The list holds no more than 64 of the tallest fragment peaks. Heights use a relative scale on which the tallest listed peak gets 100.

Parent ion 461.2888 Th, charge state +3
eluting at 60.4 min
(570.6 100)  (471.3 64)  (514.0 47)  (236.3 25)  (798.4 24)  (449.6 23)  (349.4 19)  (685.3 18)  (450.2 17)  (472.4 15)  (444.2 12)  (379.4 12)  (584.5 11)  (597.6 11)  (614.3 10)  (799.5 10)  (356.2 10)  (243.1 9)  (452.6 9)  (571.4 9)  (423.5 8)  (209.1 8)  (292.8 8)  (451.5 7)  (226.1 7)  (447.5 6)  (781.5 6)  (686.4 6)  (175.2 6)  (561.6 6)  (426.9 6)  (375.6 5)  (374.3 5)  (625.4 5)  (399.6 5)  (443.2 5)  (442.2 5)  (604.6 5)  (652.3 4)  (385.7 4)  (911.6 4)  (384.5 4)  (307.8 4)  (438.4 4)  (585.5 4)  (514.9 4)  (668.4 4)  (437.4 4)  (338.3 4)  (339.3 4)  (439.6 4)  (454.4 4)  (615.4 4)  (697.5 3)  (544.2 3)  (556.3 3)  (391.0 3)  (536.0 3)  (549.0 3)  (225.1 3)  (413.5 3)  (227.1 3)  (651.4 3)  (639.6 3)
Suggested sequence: NKIVTEILPAKR (prob. 99%)
Mass error: -0.5 ppm; Matched intensity: 63%; Backbone bonds with an ion: 9 of 11; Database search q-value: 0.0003; From protein: peptide-methionine (S)-S-oxide reductase (KIW84_053492, A0A9D5ADC8); Location: 147-158; Observed mass: 1380.845 Da
Marked peaks: {"175.2": "y1", "225.1": "b2-H2O", "226.1": "b2-NH3", "236.3": "y4++", "243.1": "b2", "349.4": "y6++", "356.2": "b3", "374.3": "y3", "423.5": "y11+++", "471.3": "y4", "472.4": "y4 isotope", "514.0": "y9++", "556.3": "b5", "570.6": "y10++", "584.5": "y5", "585.5": "y5 isotope", "668.4": "b6-NH3", "685.3": "b6", "686.4": "b6 isotope", "697.5": "y6", "781.5": "b7-NH3", "798.4": "b7", "799.5": "b7 isotope", "911.6": "b8"}

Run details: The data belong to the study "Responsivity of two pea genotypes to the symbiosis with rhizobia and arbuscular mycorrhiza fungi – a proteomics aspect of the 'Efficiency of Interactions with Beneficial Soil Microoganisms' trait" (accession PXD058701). Sample source (organism): Lathyrus oleraceus. Roots ground frozen, phenol extraction with methanol/ammonium acetate precipitation, TCEP/iodoacetamide, trypsin digestion, C18 stage-tip cleanup; label-free nanoLC (PepMap C18) DDA on LTQ-Orbitrap XL. Sample details: strain: k-3358 (low responsive); material: root; treatment: non-inoculated control; time: 4 weeks growth; medium: non-sterile soil. Proteolytic enzyme: trypsin. Note that fragmentation was by CID. Low-resolution MS/MS; allow 0.5 m/z on fragment masses.